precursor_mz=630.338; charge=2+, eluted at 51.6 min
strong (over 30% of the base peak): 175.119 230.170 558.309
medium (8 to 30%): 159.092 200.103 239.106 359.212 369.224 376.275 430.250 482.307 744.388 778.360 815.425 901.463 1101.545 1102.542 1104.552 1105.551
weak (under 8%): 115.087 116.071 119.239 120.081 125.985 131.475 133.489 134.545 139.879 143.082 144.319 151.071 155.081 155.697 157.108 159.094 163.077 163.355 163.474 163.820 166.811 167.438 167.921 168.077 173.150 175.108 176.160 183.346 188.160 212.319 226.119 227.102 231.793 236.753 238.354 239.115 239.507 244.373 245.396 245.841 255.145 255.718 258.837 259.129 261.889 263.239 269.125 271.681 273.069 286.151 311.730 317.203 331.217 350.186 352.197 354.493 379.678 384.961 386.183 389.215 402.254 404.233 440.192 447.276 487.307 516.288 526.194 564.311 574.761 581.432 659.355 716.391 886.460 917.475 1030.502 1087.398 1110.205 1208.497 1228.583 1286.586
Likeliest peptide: [TMT6plex]-EAQWAAAQR
Chance of being right: 98%
Other candidates: n/a
Mods: a TMT 6/10/11-plex tag on the N-terminus
Elemental formula: C52[13C]4H87N16[15N]O16
Monoisotopic mass: 1258.6621 Da
Backbone bonds with an ion: 7 of 8
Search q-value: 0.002
Peak labels: 230.170 (cleaved tag), 175.119 (y1), 558.309 (b3), 744.388 (b4), 159.092 (imm. W), 359.212 (b1), 815.425 (b5), 430.250 (b2), 901.463 (y8), 286.151 (y2-NH3), 716.391 (a4), 402.254 (a2), 331.217 (a1), 886.460 (b6), 516.288 (y5), 386.183 (int(AQW)), 157.108 (y1-H2O)

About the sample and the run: Protease used: trypsin. These are HCD spectra acquired on Q Exactive.